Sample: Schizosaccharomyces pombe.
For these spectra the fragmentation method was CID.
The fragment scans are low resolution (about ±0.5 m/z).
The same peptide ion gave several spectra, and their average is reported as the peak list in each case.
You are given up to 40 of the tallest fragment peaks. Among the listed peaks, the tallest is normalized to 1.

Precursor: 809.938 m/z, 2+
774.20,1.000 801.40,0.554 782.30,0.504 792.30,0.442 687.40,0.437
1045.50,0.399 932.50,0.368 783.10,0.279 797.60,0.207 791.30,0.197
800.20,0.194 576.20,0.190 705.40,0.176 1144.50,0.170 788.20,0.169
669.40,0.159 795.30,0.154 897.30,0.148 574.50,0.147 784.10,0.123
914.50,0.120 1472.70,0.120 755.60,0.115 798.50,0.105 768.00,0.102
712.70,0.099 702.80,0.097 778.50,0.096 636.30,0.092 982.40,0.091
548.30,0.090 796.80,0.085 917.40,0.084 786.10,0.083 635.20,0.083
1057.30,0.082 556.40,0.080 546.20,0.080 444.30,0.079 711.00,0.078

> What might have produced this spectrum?
LTFIVLLNENDEAK
P(correct): 99%

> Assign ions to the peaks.
mz,ion
576.20,y5+
705.40,y6+
932.50,y8+
1045.50,y9+
1144.50,y10+
702.80,y12++
574.50,b5+
687.40,b6+
914.50,b8+
1472.70,b13+
444.30,y4-H2O+
556.40,b5-H2O+
669.40,b6-H2O+
546.20,a5+

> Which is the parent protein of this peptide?
N-acetyltransferase 9-like protein (SPBC577.03c, Q9USR6), residues 64 to 77.

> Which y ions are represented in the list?
y5, y6, y8, y9, y10 and y12.

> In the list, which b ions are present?
b5, b6, b8 and b13.